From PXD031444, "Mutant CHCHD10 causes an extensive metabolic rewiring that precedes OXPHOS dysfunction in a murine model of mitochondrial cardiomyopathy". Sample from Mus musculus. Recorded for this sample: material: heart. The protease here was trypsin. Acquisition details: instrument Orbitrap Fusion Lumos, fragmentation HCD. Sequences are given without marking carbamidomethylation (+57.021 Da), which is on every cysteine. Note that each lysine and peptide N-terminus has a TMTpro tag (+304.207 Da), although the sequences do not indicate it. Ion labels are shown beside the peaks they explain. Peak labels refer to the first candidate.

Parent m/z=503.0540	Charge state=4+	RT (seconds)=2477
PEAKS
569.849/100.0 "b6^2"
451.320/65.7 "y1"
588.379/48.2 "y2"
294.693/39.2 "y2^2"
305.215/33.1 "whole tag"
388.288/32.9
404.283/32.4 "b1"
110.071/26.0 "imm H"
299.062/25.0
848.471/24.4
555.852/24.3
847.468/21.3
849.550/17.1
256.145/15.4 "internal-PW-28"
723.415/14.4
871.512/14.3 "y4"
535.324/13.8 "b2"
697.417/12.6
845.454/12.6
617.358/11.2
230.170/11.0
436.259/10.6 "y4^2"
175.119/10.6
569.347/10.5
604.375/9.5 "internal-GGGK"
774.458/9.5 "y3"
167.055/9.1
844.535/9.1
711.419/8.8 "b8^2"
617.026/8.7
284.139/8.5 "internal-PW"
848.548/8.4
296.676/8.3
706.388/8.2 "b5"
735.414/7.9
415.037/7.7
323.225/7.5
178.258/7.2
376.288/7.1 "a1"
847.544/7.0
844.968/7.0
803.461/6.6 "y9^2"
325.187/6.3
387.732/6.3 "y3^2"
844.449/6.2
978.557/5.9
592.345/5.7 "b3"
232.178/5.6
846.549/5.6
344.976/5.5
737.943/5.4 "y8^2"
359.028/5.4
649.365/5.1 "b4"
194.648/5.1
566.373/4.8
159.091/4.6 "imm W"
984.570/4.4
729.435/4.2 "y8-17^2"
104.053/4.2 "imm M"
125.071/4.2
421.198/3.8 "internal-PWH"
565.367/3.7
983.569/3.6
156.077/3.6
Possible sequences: {"VMGGGKPWHK": "99%"}
Mods: only the fixed ones
Monoisotopic mass: 2008.1862 Da
Error: +0.3 ppm
Cleavages seen: 9 of 9
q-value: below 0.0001
Protein: Cysteine and glycine-rich protein 3 (Csrp3, P50462)
Location: 133-142
Neutral mass: 2008.187 Da
Order not shown by the fragments: none